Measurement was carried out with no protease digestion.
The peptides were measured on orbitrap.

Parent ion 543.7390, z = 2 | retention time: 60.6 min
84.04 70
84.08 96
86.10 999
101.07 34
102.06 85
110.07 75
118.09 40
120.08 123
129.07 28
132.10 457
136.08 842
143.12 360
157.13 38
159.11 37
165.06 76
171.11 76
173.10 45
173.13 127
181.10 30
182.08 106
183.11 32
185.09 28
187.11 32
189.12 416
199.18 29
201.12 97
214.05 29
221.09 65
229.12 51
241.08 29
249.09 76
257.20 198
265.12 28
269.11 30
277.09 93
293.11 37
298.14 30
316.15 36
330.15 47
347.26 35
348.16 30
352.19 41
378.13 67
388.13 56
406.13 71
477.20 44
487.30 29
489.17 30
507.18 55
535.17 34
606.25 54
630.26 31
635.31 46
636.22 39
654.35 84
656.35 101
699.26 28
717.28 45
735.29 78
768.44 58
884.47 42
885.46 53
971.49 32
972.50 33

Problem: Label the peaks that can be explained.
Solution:
  132.10 y1 +L
  189.12 y2 +G
  352.19 y3 +Y
  201.12 b2 +VT
  348.16 b3 +M[Oxidation]
  477.20 b4 +E
  606.25 b5 +E
  735.29 b6 +E
  171.11 y2-H2O
  183.11 b2-H2O
  330.15 b3-H2O
  717.28 b6-H2O
  173.13 a2
  221.09 int(YG)
  249.09 int(TM[Oxidation])
  265.12 int(EY-CO)
  277.09 int(M[Oxidation]E)
  293.11 int(EY)
  378.13 int(TM[Oxidation]E)
  388.13 int(EEE)
  406.13 int(M[Oxidation]EE)
  507.18 int(TM[Oxidation]EE)
  535.17 int(M[Oxidation]EEE)
  84.04 Imm-E-H2O
  86.10 Imm-L/I
  102.06 Imm-E
  136.08 Imm-Y

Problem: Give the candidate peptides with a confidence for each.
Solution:
* VTM[Oxidation]EEEYGL, 99%

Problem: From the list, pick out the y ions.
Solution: y1, y2 and y3.

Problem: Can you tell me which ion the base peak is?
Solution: m/z 86.10 is labelled Imm-L/I, which refers to the immonium ion of leucine or isoleucine.

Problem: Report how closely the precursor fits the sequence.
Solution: theoretical_mz=543.7366; error=+4.4 ppm.

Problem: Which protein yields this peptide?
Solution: Cerebellar degeneration-related protein 2 (CDR2, Q01850), residues 217 to 225.